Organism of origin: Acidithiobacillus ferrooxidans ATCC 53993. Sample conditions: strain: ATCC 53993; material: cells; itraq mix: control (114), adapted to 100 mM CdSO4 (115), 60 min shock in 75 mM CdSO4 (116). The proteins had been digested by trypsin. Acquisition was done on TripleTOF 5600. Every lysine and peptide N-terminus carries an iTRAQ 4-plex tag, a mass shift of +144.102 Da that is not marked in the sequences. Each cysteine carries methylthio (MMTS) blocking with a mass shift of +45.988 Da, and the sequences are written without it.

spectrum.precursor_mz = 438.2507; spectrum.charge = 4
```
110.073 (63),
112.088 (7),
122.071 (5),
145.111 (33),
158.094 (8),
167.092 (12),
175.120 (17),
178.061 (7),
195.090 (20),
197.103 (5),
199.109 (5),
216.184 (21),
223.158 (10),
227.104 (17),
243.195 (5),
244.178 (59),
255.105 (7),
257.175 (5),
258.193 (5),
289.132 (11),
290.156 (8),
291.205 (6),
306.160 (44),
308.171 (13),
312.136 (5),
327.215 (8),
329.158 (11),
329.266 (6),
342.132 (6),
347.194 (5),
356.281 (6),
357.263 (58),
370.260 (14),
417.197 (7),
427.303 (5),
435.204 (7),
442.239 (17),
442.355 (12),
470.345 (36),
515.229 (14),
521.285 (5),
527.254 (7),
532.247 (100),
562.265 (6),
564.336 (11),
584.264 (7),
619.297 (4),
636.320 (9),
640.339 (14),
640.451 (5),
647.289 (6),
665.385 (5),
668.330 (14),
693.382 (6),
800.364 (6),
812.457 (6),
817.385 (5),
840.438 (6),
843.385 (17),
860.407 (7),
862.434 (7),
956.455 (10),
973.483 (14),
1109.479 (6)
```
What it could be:
1. VILLGHLGRDPEMR	99%
Molecular formula: C74[13C]3H132N23[15N]O20S | Neutral mass: 1748.974 Da | Stretches of unproven order: L4-G5, G8-R9
Ions assigned:
110.07,imm(H)
112.09,imm(R-NH3)
145.11,tag ion
158.09,y1-NH3
175.12,y1
199.11,PE-CO internal
216.18,a1
227.10,PE internal
244.18,b1
289.13,y2-NH3
306.16,y2
308.17,LGH internal
327.22,LGR internal
329.16,GRD internal
329.27,a2
342.13,DPE internal
357.26,b2
417.20,y3-H2O
435.20,y3
442.24,LGRD internal
442.36,a3
470.35,b3
515.23,y4-NH3
532.25,y4
640.45,b5
647.29,y5
843.39,y7-NH3
860.41,y7
956.46,y8-NH3
973.48,y8